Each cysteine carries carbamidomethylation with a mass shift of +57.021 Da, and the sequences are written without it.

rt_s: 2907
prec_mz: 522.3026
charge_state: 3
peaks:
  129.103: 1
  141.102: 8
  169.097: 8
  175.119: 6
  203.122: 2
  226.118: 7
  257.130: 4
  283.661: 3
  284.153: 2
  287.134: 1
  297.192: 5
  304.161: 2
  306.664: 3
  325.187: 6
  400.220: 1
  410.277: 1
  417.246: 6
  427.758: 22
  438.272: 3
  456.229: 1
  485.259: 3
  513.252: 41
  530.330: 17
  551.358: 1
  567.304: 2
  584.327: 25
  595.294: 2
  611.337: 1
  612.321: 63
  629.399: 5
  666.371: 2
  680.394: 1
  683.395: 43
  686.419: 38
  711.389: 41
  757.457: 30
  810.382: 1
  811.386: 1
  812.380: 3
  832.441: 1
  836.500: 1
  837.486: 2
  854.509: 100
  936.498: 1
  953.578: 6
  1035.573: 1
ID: RGAGNGVVPAGVILER 99%
Formula: C67H117N23O20
Error: +0.9 ppm
Share of listed intensity explained: 95%
Neutral mass: 1563.886 Da
Order taken from the database: R1-N5
Fragment ions:
| m/z | ion |
|---|---|
| 141.102 | int(PA-CO) |
| 169.097 | int(PA) |
| 175.119 | y1 |
| 226.118 | int(PAG) |
| 257.130 | b6(2+) |
| 287.134 | y2-NH3 |
| 304.161 | y2 |
| 306.664 | b7(2+) |
| 325.187 | int(VPAG) |
| 400.220 | y3-NH3 |
| 417.246 | y3 |
| 427.758 | y8(2+) |
| 438.272 | int(PAGVI) |
| 456.229 | b5 |
| 485.259 | a6 |
| 513.252 | b6 |
| 530.330 | y4 |
| 551.358 | int(PAGVIL) |
| 584.327 | a7 |
| 595.294 | b7-NH3 |
| 612.321 | b7 |
| 629.399 | y5 |
| 683.395 | a8 |
| 686.419 | y6 |
| 711.389 | b8 |
| 757.457 | y7 |
| 836.500 | y8-H2O |
| 837.486 | y8-NH3 |
| 854.509 | y8 |
| 936.498 | b11 |
| 953.578 | y9 |
| 1035.573 | b12 |

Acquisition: Sample: Homo sapiens. Cleaved with trypsin. Ion dissociation was performed by HCD.